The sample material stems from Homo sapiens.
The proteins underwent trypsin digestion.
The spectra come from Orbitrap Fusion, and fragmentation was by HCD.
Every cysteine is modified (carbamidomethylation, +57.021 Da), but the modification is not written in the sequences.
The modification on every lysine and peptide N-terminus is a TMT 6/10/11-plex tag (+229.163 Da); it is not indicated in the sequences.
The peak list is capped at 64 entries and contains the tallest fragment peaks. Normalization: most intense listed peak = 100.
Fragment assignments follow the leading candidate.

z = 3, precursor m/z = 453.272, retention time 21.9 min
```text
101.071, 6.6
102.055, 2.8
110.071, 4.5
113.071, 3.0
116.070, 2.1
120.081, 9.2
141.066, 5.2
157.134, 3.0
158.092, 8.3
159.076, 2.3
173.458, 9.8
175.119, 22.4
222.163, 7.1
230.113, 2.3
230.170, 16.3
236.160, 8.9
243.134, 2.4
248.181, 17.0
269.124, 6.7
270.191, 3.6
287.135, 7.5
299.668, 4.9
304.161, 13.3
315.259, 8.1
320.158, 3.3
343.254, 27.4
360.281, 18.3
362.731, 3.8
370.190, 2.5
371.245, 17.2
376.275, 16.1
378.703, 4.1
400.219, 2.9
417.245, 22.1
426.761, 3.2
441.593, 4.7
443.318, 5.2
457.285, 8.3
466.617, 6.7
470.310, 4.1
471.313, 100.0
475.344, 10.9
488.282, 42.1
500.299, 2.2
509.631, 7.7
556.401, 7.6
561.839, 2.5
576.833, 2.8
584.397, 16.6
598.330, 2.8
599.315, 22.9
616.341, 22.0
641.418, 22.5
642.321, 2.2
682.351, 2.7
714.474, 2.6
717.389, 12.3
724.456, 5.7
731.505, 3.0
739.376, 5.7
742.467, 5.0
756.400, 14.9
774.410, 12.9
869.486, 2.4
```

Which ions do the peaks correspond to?
101.071 is Q immonium | 102.055 is E immonium | 141.066 is int. GT-H2O | 158.092 is y1-NH3 | 159.076 is int. GT | 175.119 is y1 | 230.113 is int. TQ | 230.170 is cleaved tag | 243.134 is int. IE | 287.135 is y2-NH3 | 299.668 is y5-H2O^2 | 304.161 is y2 | 315.259 is a1 | 343.254 is b1 | 378.703 is y7-H2O^2 | 400.219 is y3-NH3 | 417.245 is y3 | 443.318 is a2 | 471.313 is b2 | 488.282 is y4 | 556.401 is a3 | 584.397 is b3 | 598.330 is y5-H2O | 599.315 is y5-NH3 | 616.341 is y5 | 641.418 is b4 | 714.474 is a5 | 717.389 is y6 | 724.456 is b5-H2O | 742.467 is b5 | 756.400 is y7-H2O | 774.410 is y7 | 869.486 is y8-H2O

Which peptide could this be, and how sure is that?
IQIGTQAIER
Conf.: 0.99